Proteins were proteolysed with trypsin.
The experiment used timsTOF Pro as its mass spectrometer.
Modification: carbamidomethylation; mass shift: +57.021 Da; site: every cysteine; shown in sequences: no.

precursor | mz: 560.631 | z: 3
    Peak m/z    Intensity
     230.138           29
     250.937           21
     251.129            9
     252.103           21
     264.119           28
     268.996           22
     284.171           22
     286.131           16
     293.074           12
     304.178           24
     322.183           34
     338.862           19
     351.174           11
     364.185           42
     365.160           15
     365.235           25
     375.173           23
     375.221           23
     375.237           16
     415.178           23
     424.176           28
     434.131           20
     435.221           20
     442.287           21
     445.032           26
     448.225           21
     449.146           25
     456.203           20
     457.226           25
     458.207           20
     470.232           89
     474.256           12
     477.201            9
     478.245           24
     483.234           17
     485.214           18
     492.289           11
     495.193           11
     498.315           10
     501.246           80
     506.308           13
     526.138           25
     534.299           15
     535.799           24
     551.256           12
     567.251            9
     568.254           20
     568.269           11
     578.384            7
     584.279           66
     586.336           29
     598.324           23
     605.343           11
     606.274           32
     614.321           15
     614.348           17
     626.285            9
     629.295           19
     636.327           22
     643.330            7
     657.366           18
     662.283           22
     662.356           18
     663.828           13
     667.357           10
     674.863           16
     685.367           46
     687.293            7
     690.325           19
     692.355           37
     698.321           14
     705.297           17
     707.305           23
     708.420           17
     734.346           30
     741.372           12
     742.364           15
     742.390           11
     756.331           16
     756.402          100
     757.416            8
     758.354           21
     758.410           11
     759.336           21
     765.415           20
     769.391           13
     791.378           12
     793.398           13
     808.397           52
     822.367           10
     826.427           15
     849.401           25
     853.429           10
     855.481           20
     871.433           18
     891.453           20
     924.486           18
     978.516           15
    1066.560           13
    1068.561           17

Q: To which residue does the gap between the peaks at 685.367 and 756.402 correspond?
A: A residue mass of 71.037, that of alanine (A), matches the observed gap of 71.035.

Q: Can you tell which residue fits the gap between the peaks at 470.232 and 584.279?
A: The gap comes to 114.047. The residue that fits is asparagine (N), residue mass 114.043.

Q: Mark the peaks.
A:
m/z 470.232: y4+
m/z 584.279: y5+ +N
m/z 924.486: y8+ +VQL
m/z 1066.560: y10+ +AA
m/z 364.185: b3+ +SYL
m/z 501.246: b4+ +H
m/z 251.129: b4++
m/z 614.321: b5+ +I
m/z 685.367: b6+ +A
m/z 756.402: b7+ +A
m/z 855.481: b8+ +V
m/z 567.251: y5-NH3+
m/z 808.397: y7-NH3+
m/z 483.234: b4-H2O+
m/z 667.357: b6-H2O+
m/z 586.336: a5+
m/z 657.366: a6+

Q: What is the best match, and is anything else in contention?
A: SYLHIAAVQLNHEGK
Probability: 99%

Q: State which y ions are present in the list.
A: y4, y5, y8 and y10.

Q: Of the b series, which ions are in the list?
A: b3, b4, b5, b6, b7 and b8.

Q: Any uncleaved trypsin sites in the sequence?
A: Count: 0.

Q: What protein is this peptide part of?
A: Uncharacterized protein isoform X1 (LOC106560505, A0ABM3CBG6, Salmo salar), residues 75 to 89.